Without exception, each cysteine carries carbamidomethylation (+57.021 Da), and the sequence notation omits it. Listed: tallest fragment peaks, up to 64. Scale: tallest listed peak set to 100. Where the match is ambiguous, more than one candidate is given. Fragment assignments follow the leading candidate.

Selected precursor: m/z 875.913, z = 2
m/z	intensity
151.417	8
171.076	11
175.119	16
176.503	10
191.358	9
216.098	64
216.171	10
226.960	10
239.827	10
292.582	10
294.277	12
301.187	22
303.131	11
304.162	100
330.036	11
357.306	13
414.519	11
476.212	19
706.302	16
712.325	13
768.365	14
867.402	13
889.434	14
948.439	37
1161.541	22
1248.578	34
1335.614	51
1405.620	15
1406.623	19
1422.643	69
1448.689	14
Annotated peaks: 304.162 y2; 1422.643 y13; 216.098 b3; 1335.614 y12; 948.439 y8; 1248.578 y11; 1161.541 y10; 1406.623 y13-NH3 isotope; 476.212 y4; 706.302 y6; 175.119 y1; 1405.620 y13-NH3; 768.365 y14^2+; 867.402 prec-NH3^2+
Candidate: SGAISSSNVNKTEGDER (almost certain, 99%)
Monoisotopic mass: 1749.8129 Da; Protein: Hypothetical lipoprotein (Fjoh_0823, A5FLQ8); Organism: Flavobacterium johnsoniae; Observed mass: 1749.811 Da; Order not fixed by the main ion series: S1-A3, N8-V9, N10-K11, T12-E13, G14-D15

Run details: Sample species: Flavobacterium johnsoniae UW101. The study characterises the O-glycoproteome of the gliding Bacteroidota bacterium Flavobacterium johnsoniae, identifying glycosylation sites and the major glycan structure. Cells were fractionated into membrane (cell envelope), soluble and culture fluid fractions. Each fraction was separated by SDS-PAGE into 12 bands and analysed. Sample conditions: strain: UW101; extract: SDS-PAGE gel bands, trypsin digest. Enzyme used for proteolysis: trypsin. For these measurements the instrument was Orbitrap Fusion Lumos.